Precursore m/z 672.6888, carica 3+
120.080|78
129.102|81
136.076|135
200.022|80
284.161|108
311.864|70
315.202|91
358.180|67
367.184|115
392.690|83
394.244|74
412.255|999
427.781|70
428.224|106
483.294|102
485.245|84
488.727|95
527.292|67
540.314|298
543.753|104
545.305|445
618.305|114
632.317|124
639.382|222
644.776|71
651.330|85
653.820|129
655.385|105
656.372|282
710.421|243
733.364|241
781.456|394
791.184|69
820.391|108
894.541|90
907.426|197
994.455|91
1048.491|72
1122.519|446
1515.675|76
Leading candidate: (cam)-RSPSFTSSSQIAAVGAPPAK [low, 55%]
Matched peaks:
y3: 315.202
y4: 412.255
y5: 483.294
y6: 540.314
y7: 639.382
y8: 710.421
y9: 781.456
y10: 894.541
b4: 485.245
b5: 632.317
b6: 733.364
b6^2+: 367.184
b7: 820.391
b8: 907.426
b9: 994.455
b10: 1122.519
b11^2+: 618.305
b12^2+: 653.820
y1-H2O: 129.102
y4-H2O: 394.244
b6-H2O^2+: 358.180
b9-H2O^2+: 488.727
Imm-F: 120.080

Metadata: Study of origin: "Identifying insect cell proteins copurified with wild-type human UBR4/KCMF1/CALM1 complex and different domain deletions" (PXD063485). Sample from Trichoplusia ni. Experimental condition: strain: High Five cells; material: purified recombinant human UBR4/KCMF1/CALM1 complex with copurified insect proteins; extract: HisTrap affinity and size-exclusion purification. The digest was prepared with trypsin. Acquired on Orbitrap Exploris 480 with HCD.